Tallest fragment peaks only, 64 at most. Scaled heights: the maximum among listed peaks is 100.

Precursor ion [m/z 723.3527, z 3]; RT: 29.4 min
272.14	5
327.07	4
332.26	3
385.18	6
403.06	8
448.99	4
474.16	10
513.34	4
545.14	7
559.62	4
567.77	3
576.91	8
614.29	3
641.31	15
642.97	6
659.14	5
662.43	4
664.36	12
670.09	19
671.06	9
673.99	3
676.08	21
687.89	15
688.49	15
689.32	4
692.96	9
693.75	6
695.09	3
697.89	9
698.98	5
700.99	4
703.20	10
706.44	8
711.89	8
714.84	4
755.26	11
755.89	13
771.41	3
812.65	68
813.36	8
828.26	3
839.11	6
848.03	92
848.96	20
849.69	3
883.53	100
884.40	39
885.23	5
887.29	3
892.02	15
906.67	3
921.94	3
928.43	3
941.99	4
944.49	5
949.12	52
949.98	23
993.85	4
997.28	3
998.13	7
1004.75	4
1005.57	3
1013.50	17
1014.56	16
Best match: AAEMAANDLEANTAHLQELR [0.99]
Mods: none
Theoretical neutral mass: 2167.0328 Da
Mass error: +1.6 ppm
Bond coverage: 8 of 19
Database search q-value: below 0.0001
Labelled peaks:
  576.91 y10++
  697.89 y12++ +LE
  755.26 y13++ +D
  848.03 y15++ +AN
  883.53 y16++ +A
  949.12 y17++ +M
  1013.50 y18++ +E
  676.08 y18+++
  272.14 b3 +AAE
  403.06 b4 +M
  474.16 b5 +A
  659.14 b7 +AN
  887.29 b9 +DL
  812.65 y14++ or b16++

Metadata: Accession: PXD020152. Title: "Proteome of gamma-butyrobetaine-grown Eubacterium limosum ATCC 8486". Sampled organism(s): Eubacterium limosum. Sample conditions: strain: ATCC 8486; genome: CP019962.1; material: cells; treatment: gamma-butyrobetaine as growth substrate; dose: 50 mM; medium: defined anaerobic low salt medium. Peptides were produced with trypsin as the protease. Spectra were acquired on Orbitrap Fusion. Fragments were measured at unit resolution, so match them within 0.5 m/z.